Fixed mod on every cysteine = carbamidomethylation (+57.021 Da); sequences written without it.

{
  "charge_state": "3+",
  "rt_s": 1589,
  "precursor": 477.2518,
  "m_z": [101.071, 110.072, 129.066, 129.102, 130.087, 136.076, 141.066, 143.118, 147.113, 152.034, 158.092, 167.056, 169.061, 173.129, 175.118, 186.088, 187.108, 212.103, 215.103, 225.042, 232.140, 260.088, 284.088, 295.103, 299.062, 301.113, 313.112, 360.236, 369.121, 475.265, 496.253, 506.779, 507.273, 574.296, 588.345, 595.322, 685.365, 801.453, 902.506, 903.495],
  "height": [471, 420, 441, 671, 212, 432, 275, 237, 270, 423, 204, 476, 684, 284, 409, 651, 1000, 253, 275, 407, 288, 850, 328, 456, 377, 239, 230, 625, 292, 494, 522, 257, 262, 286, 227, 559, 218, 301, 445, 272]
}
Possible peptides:
1) GQDVQTVNIDGRK	secure
Calculated mass: 1428.7321 Da; Precursor error: +1.0 ppm; Intensity explained: 41%; Bonds covered: 8 of 12; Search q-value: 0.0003; Observed mass: 1428.734 Da
Fragment ions: 101.071 -> imm. Q, 129.102 -> y(1)-H2O, 130.087 -> y(1)-NH3, 147.113 -> y(1), 158.092 -> a(2), 169.061 -> b(2)-NH3, 186.088 -> b(2), 284.088 -> b(3)-NH3, 301.113 -> b(3), 360.236 -> y(3), 475.265 -> y(4), 506.779 -> y(9)-H2O(2+), 507.273 -> y(9)-NH3(2+), 588.345 -> y(5), 685.365 -> y(6)-NH3, 801.453 -> y(7), 902.506 -> y(8)

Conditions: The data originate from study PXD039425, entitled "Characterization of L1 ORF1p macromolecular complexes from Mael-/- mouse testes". In terms of species, the sample is from Mus musculus. Anti-ORF1p antibody on Dynabeads M-270 Epoxy, testis extracts; beads dissolved in SDS/DTT, in-solution trypsin digestion, desalting; nanoLC (UltiMate 3000, PicoFrit C18, 3-36% acetonitrile) on Q Exactive; Proteome Discoverer SEQUEST, PSM counts. The sample: strain: C57BL/6; material: testis extract; genotype: Mael knockout; time: 3 months of age; treatment: anti-ORF1p immunoprecipitation; rnase treatment: none. Peptides were generated by digestion with trypsin. Instrument = Q Exactive; fragmentation = HCD.